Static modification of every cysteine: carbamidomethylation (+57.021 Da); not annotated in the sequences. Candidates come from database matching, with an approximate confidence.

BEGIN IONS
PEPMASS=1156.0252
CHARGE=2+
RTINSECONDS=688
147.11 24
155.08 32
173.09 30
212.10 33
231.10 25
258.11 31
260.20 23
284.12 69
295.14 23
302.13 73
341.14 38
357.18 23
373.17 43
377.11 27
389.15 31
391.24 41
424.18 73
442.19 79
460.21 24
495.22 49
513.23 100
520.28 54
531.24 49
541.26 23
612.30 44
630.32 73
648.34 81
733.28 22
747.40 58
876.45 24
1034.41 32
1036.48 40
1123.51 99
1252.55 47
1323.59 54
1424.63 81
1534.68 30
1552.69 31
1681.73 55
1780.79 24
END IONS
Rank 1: ATEASAVEQTAESCEVQEMLK
Chance of being right: 99%
Chemical formula: C93H155N25O39S2 | Error: +0.1 ppm | Backbone bonds with an ion: 19 of 20 | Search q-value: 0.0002 | Measured neutral mass: 2310.036 Da
Ion assignments: y1 147.11; b2-H2O 155.08; b2 173.09; internal TE 231.10; internal EQ 258.11; y2 260.20; b3-H2O 284.12; b3 302.13; internal VEQ 357.18; b4 373.17; internal ESC 377.11; internal CEV 389.15; y3 391.24; b5-H2O 442.19; b5 460.21; b6-H2O 513.23; y4 520.28; b6 531.24; b7-H2O 612.30; b7 630.32; y5 648.34; y6 747.40; y7 876.45; y8 1036.48; y9 1123.51; y10 1252.55; y11 1323.59; y12 1424.63; y13-H2O 1534.68; y13 1552.69; y14 1681.73; y15 1780.79

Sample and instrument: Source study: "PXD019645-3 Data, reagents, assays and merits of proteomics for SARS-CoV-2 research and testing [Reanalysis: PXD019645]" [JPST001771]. The protease here was trypsin. The experiment used Orbitrap Fusion Lumos as its mass spectrometer.